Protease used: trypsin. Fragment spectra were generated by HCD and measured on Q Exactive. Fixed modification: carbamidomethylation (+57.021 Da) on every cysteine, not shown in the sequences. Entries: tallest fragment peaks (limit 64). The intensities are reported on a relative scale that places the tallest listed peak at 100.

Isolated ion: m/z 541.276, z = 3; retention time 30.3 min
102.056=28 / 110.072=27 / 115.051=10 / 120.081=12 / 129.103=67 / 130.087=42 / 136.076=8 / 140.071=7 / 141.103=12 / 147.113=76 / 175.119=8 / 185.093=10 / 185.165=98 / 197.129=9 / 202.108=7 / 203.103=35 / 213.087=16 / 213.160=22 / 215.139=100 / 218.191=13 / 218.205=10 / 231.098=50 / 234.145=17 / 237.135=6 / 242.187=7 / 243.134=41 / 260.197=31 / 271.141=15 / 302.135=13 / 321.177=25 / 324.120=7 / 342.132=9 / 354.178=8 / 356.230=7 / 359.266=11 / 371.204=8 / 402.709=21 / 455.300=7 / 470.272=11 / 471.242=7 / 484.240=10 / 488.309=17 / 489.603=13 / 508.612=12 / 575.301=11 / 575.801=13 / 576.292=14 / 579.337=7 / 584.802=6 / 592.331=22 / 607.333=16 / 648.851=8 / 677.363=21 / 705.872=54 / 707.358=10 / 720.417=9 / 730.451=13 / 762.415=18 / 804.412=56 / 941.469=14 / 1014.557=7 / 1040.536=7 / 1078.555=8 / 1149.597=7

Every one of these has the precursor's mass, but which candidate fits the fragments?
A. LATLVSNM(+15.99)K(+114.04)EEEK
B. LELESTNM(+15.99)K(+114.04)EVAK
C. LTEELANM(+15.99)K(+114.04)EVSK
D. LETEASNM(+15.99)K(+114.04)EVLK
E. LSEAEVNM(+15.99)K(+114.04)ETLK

D

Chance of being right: 0.99
Assignments:
147.113 y1
260.197 y2
359.266 y3
488.309 y4
730.451 y5
1078.555 y8
1149.597 y9
575.301 y9^2+
243.134 b2
129.103 y1-H2O
130.087 y1-NH3
242.187 y2-H2O
1014.557 y8-CH4SO
215.139 a2
302.135 internal TEA
102.056 immonium E
575.801 y9^2+ 13C